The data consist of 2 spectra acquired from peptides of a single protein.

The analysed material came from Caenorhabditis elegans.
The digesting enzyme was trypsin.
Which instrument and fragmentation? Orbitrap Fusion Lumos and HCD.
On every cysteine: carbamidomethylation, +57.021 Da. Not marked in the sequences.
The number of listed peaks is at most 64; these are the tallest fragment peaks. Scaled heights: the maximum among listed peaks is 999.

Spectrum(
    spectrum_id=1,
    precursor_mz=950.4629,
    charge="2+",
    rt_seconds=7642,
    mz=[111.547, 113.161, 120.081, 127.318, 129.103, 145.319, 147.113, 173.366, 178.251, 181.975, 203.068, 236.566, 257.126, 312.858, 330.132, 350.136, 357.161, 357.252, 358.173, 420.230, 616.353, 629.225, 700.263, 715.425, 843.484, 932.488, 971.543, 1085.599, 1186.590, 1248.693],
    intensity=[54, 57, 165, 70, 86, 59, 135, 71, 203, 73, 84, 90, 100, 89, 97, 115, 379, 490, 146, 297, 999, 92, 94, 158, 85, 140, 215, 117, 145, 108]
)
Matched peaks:
mz,ion
120.081,immonium F
129.103,y1-H2O
147.113,y1
203.068,b2
257.126,internal QQ
350.136,b3
357.161,internal PVC
420.230,y3
616.353,y5
715.425,y6
843.484,y7
971.543,y8
Proposed peptides: {"SDFSSEYLQQVPVCIK": 0.99}

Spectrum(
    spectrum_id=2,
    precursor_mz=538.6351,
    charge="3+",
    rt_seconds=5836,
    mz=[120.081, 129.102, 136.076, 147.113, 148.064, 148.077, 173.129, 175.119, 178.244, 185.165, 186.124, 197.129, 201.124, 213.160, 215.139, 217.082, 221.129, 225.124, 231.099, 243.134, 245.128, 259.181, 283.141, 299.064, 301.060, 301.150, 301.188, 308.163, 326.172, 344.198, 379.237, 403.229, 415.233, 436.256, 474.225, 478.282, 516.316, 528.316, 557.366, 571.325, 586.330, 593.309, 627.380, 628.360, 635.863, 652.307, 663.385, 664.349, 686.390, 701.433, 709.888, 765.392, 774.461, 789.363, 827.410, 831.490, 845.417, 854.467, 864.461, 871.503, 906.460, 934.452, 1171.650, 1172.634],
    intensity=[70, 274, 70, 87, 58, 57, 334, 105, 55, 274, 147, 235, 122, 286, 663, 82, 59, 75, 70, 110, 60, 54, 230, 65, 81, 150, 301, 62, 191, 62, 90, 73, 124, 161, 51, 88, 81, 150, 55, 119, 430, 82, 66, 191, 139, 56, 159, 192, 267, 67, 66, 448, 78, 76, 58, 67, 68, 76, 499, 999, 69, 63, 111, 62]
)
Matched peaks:
mz,ion
120.081,immonium F
129.102,y1-H2O
147.113,y1
173.129,internal TV-CO
186.124,y2-H2O
201.124,internal TV
215.139,a2
225.124,b2-H2O
243.134,b2
245.128,internal PF
301.150,internal DGK
301.188,y3
326.172,b3-H2O
344.198,internal PFV
415.233,y4
436.256,y8^2
528.316,y5
571.325,internal PFVLN
586.330,y11^2
627.380,y6
635.863,y12^2
686.390,y13^2
774.461,y7
871.503,y8
1171.650,y11
Proposed peptides: {"EITVDGKPFVLNPGK": 0.99}
Probable second peptide in the scan: VLVTADGVFR/2 at m/z 538.81, with y1 175.119, b2 213.160, y4 478.282, y5 593.309, y7 765.392, y8 864.461

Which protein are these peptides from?
Laminin-like protein epi-1 (epi-1, Q21313).